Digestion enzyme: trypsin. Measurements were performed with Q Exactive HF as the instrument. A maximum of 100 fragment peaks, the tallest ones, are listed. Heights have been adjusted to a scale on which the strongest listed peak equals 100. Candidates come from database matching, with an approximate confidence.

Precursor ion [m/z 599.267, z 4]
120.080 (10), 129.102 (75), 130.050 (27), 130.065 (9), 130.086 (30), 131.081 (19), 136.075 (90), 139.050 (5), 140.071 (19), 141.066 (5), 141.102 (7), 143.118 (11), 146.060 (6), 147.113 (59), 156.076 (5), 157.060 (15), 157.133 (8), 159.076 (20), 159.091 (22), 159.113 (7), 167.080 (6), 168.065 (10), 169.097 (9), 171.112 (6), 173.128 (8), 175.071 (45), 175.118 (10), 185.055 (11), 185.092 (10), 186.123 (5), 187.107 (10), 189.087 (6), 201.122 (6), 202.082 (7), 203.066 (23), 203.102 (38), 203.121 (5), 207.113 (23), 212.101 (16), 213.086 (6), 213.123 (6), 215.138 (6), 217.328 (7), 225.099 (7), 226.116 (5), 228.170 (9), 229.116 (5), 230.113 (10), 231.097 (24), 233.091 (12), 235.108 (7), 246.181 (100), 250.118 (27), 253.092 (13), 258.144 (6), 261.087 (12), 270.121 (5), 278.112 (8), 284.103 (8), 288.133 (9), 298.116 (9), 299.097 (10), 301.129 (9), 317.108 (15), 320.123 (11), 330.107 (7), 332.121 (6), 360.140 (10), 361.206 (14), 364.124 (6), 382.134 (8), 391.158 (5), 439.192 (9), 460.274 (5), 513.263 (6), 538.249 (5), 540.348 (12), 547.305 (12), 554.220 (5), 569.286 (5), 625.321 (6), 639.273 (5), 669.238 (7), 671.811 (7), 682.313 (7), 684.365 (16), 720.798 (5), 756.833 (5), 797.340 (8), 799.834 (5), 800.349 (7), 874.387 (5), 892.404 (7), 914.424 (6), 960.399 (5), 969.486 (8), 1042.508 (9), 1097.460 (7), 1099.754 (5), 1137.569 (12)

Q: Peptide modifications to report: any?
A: No modifications to list.

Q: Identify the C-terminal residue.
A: Residue: lysine (K).

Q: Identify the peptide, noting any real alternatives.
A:
- DSNYASAVEDHYKDDHSVDVK 99%

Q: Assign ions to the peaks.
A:
ion	m/z
y1-H2O	129.10
y1-NH3	130.09
imm. Y	136.08
y1	147.11
a2	175.07
b2-H2O	185.06
b2	203.07
ASA-H2O internal	212.10
y2-H2O	228.17
ASA internal	230.11
y2	246.18
SAV internal	258.14
b3-H2O	299.10
b3	317.11
y3	361.21
EDH-H2O internal	364.12
EDH internal	382.13
DHSV internal	439.19
y4	460.27
y5	547.31
y11 2+	671.81
y6	684.37
y8	914.42
y9	1042.51

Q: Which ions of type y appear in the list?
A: y1, y2, y3, y4, y5, y6, y8, y9 and y11.

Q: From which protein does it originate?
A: Cell surface glycoprotein 1 (IFM60648_09231, A0ABQ1AZG0, Aspergillus lentulus), residues 532 to 552 (other genes whose proteins hold it: 1).

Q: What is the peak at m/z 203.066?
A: m/z 203.066 represents b2, namely the first 2 residues (DS), charge 1+.

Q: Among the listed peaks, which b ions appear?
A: b2 and b3.